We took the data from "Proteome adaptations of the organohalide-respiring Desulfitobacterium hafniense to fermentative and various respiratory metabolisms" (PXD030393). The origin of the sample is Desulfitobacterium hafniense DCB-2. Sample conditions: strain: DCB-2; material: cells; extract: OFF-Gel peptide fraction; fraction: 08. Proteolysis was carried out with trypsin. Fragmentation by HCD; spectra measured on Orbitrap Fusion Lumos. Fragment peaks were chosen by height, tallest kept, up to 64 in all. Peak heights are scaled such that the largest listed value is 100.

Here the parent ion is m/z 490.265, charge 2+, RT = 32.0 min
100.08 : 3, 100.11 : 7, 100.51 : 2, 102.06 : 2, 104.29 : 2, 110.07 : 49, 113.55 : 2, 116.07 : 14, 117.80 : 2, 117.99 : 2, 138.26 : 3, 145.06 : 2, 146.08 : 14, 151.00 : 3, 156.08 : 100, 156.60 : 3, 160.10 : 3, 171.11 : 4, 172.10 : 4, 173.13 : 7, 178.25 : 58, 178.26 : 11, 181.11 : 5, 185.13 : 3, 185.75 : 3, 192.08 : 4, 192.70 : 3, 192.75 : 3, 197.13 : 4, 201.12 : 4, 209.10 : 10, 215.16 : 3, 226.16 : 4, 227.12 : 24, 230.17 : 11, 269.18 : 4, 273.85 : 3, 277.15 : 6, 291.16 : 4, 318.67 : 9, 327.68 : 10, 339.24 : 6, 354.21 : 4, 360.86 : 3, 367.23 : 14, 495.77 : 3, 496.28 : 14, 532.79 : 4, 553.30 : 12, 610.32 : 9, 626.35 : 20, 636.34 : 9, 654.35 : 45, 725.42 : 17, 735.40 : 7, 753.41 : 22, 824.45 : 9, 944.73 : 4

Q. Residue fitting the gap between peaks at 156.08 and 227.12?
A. Observed difference: 71.04. Matching residue: alanine (A). Residue mass: 71.04.

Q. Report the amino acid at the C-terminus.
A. Histidine, H.

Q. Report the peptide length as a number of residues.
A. Residues: 7.

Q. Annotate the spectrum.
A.
mz,ion
156.08,y1
227.12,y2
367.23,b1
496.28,b2
553.30,b3
654.35,b4
327.68,b4(2+)
753.41,b5
824.45,b6
209.10,y2-H2O
636.34,b4-H2O
318.67,b4-H2O(2+)
735.40,b5-H2O
339.24,a1
626.35,a4
725.42,a5
171.11,VA internal
173.13,TV-CO internal
201.12,TV internal
102.06,E immonium
110.07,H immonium
230.17,cleaved tag

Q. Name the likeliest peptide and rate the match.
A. (+229.16)-HEGTVAH
Certainty: 99%

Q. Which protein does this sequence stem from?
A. DEAD/DEAH box helicase domain protein (Dhaf_0631, B8FV51), residues 1509 to 1515.